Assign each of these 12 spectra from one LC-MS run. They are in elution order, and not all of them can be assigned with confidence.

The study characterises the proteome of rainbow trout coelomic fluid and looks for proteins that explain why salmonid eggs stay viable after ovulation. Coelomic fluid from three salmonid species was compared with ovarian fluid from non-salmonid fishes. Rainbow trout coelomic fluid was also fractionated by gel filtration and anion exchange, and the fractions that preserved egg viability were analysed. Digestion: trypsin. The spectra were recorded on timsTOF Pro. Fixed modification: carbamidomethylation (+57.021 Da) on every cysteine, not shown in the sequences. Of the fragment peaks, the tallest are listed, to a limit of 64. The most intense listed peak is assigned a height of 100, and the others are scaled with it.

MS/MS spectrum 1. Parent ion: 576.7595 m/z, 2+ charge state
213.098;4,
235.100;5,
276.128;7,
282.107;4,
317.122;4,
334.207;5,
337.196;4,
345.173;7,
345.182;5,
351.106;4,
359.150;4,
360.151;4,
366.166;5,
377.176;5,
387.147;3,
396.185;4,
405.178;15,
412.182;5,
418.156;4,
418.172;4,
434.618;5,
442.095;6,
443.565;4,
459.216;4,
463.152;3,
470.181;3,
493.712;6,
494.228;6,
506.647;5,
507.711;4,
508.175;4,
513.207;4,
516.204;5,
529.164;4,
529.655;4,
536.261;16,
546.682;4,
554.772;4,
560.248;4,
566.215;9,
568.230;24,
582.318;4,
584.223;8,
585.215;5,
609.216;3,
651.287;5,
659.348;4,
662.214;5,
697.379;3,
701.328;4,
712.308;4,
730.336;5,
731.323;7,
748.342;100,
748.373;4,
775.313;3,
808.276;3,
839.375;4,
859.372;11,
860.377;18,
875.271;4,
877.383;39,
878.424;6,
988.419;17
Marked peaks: 748.342 y7, 877.383 y8, 860.377 y8-NH3, 988.419 b9-H2O, 536.261 y5, 405.178 b3, 859.372 y8-H2O, 345.173 y3-NH3, 731.323 y7-NH3, 276.128 b2, 494.228 y9-H2O^2, 366.166 y7-NH3^2, 651.287 y6, 730.336 y7-H2O, 377.176 a3, 418.156 int. DSSQ, 387.147 int. PDSS
Ranked matches: {"FQEPDSSQSK": "fairly confident, 90%"}
Calculated mass: 1151.5095 Da
Cleavages seen: 4 of 9

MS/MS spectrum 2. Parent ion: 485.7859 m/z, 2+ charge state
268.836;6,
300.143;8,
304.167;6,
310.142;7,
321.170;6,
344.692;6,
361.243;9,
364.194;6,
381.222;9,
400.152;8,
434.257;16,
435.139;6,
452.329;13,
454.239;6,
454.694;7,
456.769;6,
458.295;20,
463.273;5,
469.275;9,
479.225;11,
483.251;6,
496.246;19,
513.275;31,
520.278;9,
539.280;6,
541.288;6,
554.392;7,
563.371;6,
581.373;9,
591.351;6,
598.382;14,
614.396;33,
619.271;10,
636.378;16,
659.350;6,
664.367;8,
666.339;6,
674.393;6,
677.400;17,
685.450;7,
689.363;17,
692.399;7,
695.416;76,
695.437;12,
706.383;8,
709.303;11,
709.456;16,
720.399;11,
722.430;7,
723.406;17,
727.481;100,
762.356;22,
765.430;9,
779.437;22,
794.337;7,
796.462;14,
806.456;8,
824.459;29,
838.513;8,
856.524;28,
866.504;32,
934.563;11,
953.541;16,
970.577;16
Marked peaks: 727.481 y6, 695.416 a6, 614.396 y5, 513.275 b4, 824.459 b7, 856.524 y7, 458.295 y4, 496.246 b4-NH3, 723.406 b6, 796.462 a7, 361.243 y3, 706.383 b6-NH3, 838.513 y7-H2O
Ranked matches: {"NELRPLTK": "confident, 99%"}
Calculated mass: 969.5607 Da
Cleavages seen: 7 of 7

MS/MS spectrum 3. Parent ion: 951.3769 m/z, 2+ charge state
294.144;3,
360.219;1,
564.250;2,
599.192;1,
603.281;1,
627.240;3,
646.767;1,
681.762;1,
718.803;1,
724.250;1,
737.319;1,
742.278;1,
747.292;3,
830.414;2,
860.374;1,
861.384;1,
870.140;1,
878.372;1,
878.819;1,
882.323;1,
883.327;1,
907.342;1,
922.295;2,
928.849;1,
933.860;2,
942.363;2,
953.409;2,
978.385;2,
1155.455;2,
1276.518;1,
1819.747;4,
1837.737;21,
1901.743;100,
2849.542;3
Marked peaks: 1901.743 parent, 747.292 b7, 627.240 y5, 294.144 y2, 942.363 parent-H2O^2, 978.385 y9-CH4SO, 1155.455 y10, 724.250 y6-H2O, 681.762 y12-NH3^2, 718.803 y13^2, 646.767 y11^2, 742.278 y6, 860.374 b8
Ranked matches: {"GFCTGSHINADDGM[Oxidation]EM[Oxidation]K": "fairly confident, 90%"}
Calculated mass: 1900.7390 Da
Cleavages seen: 7 of 16

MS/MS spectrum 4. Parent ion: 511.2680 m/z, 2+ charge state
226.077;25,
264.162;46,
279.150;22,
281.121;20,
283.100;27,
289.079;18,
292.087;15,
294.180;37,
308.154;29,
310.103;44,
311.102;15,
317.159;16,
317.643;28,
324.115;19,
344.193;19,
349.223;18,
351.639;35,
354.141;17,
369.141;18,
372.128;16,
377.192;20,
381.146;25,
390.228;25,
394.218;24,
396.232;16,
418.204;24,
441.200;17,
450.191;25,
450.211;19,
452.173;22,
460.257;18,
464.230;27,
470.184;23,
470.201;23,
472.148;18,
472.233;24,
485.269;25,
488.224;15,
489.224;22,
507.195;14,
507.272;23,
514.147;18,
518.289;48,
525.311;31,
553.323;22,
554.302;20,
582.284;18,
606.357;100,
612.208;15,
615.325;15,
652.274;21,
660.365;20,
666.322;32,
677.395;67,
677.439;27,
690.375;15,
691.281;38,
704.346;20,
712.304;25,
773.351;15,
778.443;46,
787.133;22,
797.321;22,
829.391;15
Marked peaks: 606.357 y5, 677.395 y6, 518.289 y4-NH3, 778.443 y7, 294.180 y2, 470.184 b5-NH3, 660.365 y6-NH3, 460.257 int. AQIF
Ranked matches: {"ENTAAQIFK": "leaning, 70%"}

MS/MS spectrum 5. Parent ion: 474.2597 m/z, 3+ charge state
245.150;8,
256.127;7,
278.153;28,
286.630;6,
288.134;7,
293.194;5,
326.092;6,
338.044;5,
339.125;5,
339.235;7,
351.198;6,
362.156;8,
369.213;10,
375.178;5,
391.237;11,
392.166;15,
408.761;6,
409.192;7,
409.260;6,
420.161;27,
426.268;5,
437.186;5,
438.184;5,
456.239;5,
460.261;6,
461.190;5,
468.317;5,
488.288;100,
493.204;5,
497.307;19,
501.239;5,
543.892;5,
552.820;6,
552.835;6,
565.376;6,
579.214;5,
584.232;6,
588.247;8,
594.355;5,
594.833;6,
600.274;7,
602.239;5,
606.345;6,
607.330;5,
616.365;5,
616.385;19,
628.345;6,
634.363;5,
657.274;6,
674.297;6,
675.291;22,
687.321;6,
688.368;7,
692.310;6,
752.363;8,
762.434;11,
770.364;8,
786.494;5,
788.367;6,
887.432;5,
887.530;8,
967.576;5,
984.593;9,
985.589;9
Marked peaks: no assignments
Ranked matches: no reliable match

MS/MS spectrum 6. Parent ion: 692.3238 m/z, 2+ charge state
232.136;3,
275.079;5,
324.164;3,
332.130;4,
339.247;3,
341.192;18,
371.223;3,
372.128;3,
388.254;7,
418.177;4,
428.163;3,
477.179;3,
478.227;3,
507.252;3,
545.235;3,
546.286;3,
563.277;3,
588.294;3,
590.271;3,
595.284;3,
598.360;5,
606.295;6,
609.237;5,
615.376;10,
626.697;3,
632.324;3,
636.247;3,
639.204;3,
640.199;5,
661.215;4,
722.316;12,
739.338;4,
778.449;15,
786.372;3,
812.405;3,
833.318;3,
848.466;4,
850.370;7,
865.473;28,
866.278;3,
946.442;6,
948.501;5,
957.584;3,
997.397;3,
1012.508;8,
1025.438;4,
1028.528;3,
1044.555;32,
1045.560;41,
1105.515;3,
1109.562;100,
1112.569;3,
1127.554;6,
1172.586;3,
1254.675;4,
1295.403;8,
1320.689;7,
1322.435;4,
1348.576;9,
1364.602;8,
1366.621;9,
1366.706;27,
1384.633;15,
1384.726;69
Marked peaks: 1109.562 y9, 1045.560 y9-CH4SO, 865.473 y7, 778.449 y6, 722.316 int. PM[Oxidation]SYNL, 615.376 y5, 1012.508 y8, 388.254 y3, 275.079 b2, 598.360 y5-NH3, 866.278 b7-NH3, 372.128 b3, 478.227 int. SYNL, 546.286 y9-H2O^2, 371.223 y3-NH3
Ranked matches: {"CNPM[Oxidation]SYNLQLK": "fairly confident, 95%"}
Calculated mass: 1382.6323 Da
Cleavages seen: 6 of 10

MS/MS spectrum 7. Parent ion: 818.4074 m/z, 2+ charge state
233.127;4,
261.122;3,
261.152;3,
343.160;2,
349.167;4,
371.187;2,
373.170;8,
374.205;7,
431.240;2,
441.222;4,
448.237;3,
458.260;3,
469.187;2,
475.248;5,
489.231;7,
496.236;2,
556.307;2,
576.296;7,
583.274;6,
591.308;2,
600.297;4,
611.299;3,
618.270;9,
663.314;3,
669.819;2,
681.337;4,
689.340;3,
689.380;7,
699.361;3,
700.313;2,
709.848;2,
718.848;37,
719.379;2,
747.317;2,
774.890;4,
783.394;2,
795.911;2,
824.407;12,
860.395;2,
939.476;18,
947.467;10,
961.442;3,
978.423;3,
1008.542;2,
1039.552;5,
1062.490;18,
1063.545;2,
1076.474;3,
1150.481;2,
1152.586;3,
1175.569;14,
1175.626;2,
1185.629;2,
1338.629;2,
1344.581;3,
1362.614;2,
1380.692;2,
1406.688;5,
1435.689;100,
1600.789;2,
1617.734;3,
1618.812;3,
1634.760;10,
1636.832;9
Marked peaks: 1435.689 y12, 1062.490 y9, 1175.569 y10, 947.467 y8, 618.270 int. PYLDE, 489.231 int. PYLD, 689.380 y6, 576.296 y5, 374.205 int. LPY, 475.248 y4, 774.890 y13^2, 233.127 int. PY-CO, 689.340 b6, 261.122 int. PY, 261.152 y2, 747.317 int. PYLDEE, 1338.629 y11, 669.819 y11^2, 556.307 b5-H2O
Ranked matches: {"SLPYLDEEITDVNK": "confident, 99%"}
Calculated mass: 1634.8039 Da
Cleavages seen: 10 of 13

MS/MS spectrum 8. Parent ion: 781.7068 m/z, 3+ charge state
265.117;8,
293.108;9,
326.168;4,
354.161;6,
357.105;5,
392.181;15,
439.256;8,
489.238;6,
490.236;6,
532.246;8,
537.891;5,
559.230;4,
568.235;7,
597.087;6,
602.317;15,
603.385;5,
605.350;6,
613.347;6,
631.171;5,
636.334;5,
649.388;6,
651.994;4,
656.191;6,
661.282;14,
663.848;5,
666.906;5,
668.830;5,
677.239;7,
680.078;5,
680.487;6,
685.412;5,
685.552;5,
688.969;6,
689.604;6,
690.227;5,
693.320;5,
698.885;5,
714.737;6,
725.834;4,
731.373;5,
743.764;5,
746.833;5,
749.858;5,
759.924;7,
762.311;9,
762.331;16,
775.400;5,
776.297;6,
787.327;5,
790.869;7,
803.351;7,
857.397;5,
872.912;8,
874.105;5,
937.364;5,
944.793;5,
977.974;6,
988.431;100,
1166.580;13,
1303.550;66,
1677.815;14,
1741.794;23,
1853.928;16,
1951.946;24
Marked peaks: 988.431 y8, 1303.550 y11, 1951.946 y17, 1741.794 y15, 762.331 y6, 602.317 b5, 392.181 b3, 661.282 y5, 293.108 b2, 439.256 int. EVPI, 532.246 y4, 265.117 a2, 568.235 y9^2, 489.238 b4, 649.388 int. PIPLDL, 326.168 int. EVP, 559.230 y9-H2O^2
Ranked matches: {"YEVPIPLDLPAM[Oxidation]PETEENNR": "confident, 99%"}
Calculated mass: 2342.1100 Da
Cleavages seen: 10 of 19

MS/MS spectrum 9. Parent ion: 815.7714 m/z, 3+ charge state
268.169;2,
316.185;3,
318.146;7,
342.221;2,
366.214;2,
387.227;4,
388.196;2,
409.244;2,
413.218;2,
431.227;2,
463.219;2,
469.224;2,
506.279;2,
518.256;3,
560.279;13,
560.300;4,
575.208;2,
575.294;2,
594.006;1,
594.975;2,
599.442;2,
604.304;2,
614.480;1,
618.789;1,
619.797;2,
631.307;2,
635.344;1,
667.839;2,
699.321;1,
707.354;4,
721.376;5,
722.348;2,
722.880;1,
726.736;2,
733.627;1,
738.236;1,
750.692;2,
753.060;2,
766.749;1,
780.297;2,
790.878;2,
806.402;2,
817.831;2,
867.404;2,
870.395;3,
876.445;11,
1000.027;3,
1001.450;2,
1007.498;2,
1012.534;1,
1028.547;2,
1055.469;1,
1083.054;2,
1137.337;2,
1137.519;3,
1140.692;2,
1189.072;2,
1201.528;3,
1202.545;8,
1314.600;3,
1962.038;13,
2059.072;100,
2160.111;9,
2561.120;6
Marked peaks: no assignments
Ranked matches: unassigned

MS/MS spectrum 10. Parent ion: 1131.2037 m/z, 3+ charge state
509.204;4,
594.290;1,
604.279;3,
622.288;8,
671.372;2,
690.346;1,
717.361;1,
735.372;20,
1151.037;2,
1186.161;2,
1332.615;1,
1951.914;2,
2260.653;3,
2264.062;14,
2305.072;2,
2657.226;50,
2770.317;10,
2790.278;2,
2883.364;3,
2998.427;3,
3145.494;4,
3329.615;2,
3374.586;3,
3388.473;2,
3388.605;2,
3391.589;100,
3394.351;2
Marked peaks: 3391.589 parent, 2657.226 y22, 735.372 b6, 2770.317 y23, 622.288 b5, 3145.494 y26, 509.204 b4, 2998.427 y25, 604.279 b5-H2O, 2883.364 y24, 1151.037 y19^2, 1951.914 y16, 671.372 b6-CH4SO, 594.290 a5, 717.361 b6-H2O
Ranked matches: {"M[Oxidation]VFDLLPMQSVYPYSVEDKPECISFQPR": "fairly confident, 90%"}
Calculated mass: 3390.5975 Da
Cleavages seen: 7 of 27

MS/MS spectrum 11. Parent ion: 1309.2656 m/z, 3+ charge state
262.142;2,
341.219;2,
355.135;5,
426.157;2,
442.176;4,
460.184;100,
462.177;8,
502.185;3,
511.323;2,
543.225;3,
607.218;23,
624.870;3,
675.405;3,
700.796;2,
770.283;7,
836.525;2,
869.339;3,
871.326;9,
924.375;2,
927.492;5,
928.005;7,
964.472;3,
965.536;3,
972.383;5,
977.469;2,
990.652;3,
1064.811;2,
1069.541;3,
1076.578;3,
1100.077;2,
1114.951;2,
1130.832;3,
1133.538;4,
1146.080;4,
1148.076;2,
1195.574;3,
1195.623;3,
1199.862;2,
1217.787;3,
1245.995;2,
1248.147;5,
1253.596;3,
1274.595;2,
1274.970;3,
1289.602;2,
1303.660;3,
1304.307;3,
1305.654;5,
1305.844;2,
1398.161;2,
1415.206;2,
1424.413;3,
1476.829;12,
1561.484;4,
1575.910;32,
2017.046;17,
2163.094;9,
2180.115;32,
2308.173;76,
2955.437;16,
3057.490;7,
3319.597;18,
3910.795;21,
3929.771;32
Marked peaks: 460.184 y4, 2308.173 b20, 2180.115 b19, 1575.910 b15, 607.218 y5, 3319.597 b29, 2017.046 b18, 1476.829 b14, 2163.094 b19-NH3, 871.326 y7, 770.283 y6, 927.492 b17^2, 972.383 y8, 442.176 y4-H2O, 1146.080 b20-NH3^2, 624.870 b12^2, 511.323 b5, 341.219 b3
Ranked matches: {"QVLAVNDLKPAVVEVYDYYQPSDAFETTYM[Oxidation]PPCS": "fairly confident, 90%"}
Calculated mass: 3924.8114 Da
Cleavages seen: 14 of 33

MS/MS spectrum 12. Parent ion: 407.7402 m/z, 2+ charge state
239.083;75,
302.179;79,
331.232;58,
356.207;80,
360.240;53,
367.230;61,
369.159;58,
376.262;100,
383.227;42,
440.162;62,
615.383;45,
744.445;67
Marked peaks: 356.207 b4, 615.383 y4
Ranked matches: {"GAARQRR": "tentative, 60%"}